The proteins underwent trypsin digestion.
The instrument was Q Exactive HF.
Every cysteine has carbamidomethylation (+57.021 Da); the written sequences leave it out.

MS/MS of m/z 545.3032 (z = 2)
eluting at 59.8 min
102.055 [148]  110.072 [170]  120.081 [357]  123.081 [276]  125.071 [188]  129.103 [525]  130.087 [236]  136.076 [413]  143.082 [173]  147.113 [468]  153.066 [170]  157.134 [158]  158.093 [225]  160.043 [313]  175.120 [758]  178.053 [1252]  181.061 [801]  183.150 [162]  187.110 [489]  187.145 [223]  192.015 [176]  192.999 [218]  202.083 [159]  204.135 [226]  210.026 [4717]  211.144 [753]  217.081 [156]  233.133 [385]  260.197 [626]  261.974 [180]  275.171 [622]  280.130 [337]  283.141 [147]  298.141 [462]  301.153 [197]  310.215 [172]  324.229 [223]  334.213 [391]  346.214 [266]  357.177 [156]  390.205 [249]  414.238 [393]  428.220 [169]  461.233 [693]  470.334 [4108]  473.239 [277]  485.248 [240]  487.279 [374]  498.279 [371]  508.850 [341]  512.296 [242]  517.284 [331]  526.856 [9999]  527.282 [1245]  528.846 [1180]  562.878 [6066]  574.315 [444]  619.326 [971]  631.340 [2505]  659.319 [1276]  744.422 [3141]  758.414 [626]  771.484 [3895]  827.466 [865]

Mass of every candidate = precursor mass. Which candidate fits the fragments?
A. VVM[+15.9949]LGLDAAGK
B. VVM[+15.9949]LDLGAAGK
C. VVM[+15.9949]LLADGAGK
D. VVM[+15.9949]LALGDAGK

VVM[+15.9949]LGLDAAGK, candidate A. b and y ions matched in the spectrum: 8 for A, 6 for B, 6 for C and 6 for D.

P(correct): 99%
Marked peaks: 147.11 y1 +K | 204.14 y2 +G | 275.17 y3 +A | 346.21 y4 +A | 461.23 y5 +D | 574.32 y6 +L | 631.34 y7 +G | 744.42 y8 +L | 129.10 y1-H2O | 130.09 y1-NH3 | 187.11 y2-NH3 | 827.47 y9-CH4SO | 498.28 b5-H2O